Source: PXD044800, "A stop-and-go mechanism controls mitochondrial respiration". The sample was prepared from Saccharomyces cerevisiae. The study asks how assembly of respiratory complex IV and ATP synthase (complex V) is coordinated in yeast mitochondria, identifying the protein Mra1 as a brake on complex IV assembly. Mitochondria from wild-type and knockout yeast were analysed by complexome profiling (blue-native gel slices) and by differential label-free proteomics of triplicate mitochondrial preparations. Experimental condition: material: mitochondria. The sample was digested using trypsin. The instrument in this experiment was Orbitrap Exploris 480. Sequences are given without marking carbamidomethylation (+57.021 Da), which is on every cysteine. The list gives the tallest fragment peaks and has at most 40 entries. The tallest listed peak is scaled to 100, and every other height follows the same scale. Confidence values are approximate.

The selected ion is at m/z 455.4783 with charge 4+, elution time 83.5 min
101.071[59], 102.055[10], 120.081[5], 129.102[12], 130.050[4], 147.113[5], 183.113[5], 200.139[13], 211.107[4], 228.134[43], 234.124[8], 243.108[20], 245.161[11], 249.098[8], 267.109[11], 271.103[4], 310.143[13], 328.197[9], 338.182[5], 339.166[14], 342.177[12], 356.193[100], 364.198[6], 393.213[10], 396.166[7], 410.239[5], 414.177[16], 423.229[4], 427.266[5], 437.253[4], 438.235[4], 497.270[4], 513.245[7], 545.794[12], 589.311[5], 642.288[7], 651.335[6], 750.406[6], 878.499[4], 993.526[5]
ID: EHFVESPDKVDLIM[+31.9898]K 0.90
Calculated mass: 1817.8870 Da
Intensity explained: 33%
Bond coverage: 12 of 14
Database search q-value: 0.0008
Taxon: Saccharomyces cerevisiae
Neutral mass: 1817.884 Da
Order not shown by the fragments: E1-H2, D11-L12
Identified fragments: 147.11 -> y1; 310.14 -> y2; 423.23 -> y3; 651.34 -> y5; 750.41 -> y6; 878.50 -> y7; 993.53 -> y8; 497.27 -> y8²⁺; 545.79 -> y9²⁺; 364.20 -> y9³⁺; 589.31 -> y10²⁺; 393.21 -> y10³⁺; 267.11 -> b2; 414.18 -> b3; 513.25 -> b4; 642.29 -> b5; 129.10 -> y1-H2O; 249.10 -> b2-H2O; 396.17 -> b3-H2O; 102.06 -> a1; 120.08 -> F immonium